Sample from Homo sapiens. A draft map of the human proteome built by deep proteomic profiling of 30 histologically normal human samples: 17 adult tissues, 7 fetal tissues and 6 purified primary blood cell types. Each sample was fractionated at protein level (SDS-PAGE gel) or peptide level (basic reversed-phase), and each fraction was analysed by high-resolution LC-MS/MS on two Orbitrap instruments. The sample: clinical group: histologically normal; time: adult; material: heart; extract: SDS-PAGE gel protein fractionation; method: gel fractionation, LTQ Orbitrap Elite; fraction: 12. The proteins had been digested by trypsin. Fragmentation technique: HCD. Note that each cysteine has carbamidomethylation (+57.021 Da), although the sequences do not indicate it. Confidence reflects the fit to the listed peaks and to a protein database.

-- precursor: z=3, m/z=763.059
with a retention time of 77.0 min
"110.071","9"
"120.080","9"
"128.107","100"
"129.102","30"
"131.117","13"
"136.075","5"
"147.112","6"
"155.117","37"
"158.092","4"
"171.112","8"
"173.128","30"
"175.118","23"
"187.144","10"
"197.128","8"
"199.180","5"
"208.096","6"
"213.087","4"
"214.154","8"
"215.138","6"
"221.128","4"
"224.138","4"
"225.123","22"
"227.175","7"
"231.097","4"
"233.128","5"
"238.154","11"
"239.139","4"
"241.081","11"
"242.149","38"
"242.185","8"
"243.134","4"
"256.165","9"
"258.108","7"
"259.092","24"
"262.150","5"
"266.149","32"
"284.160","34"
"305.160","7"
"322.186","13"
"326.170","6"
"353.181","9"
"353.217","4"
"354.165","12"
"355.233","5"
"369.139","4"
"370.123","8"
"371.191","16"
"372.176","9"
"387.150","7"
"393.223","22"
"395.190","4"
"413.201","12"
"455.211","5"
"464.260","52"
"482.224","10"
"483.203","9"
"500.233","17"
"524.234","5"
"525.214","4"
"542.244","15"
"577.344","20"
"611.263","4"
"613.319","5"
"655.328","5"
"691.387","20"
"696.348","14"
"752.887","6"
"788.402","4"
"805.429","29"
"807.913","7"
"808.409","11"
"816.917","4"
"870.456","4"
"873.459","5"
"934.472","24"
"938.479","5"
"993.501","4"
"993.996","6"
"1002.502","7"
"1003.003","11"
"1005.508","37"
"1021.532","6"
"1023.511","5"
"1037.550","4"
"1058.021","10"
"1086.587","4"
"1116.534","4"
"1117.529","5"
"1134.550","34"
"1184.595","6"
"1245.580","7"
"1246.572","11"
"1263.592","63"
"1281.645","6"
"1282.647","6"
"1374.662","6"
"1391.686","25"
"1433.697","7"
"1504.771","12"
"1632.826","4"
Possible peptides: {"(+42.01)-LQEEIQLKEEAENNLAAFR": "firm"}
Modifications: acetylation on the N-terminus | Chemical formula: C99H159N27O35 | Share of listed intensity explained: 76% | Cleavages seen: 17 of 18 | From protein: Desmin (DES, P17661) | Protein positions: 194-212
Annotated peaks: 175.118 (y1) | 322.186 (y2) | 393.223 (y3) | 464.260 (y4) | 577.344 (y5) | 691.387 (y6) | 805.429 (y7) | 934.472 (y8) | 1005.508 (y9) | 1134.550 (y10) | 1263.592 (y11) | 1391.686 (y12) | 696.348 (y12^2) | 1504.771 (y13) | 752.887 (y13^2) | 1632.826 (y14) | 816.917 (y14^2) | 873.459 (y15^2) | 1002.502 (y17^2) | 284.160 (b2) | 413.201 (b3) | 542.244 (b4) | 655.328 (b5) | 1282.647 (b10) | 158.092 (y1-NH3) | 305.160 (y2-NH3) | 788.402 (y7-NH3) | 1116.534 (y10-H2O) | 1117.529 (y10-NH3) | 1245.580 (y11-H2O) | 1246.572 (y11-NH3) | 1374.662 (y12-NH3) | 807.913 (y14-H2O^2) | 808.409 (y14-NH3^2) | 993.501 (y17-H2O^2) | 993.996 (y17-NH3^2) | 1058.021 (y18-NH3^2) | 266.149 (b2-H2O) | 395.190 (b3-H2O) | 524.234 (b4-H2O) | 525.214 (b4-NH3) | 128.107 (a1) | 256.165 (a2) | 214.154 (internal-IQ-CO) | 215.138 (internal-EI-CO) | 225.123 (internal-EI-H2O) | 231.097 (internal-EE-CO) | 241.081 (internal-EE-H2O) | 242.149 (internal-IQ) | 242.185 (internal-LK) | 243.134 (internal-EI) | 258.108 (internal-QE) | 259.092 (internal-EE) | 353.181 (internal-EIQ-H2O) | 354.165 (internal-EEI-H2O) | 355.233 (internal-IQL) | 369.139 (internal-QEE-H2O) | 371.191 (internal-EIQ) | 372.176 (internal-EEI) | 387.150 (internal-QEE) | 500.233 (internal-QEEI) | 120.080 (imm(F)) | 1003.003 (y17^2+i)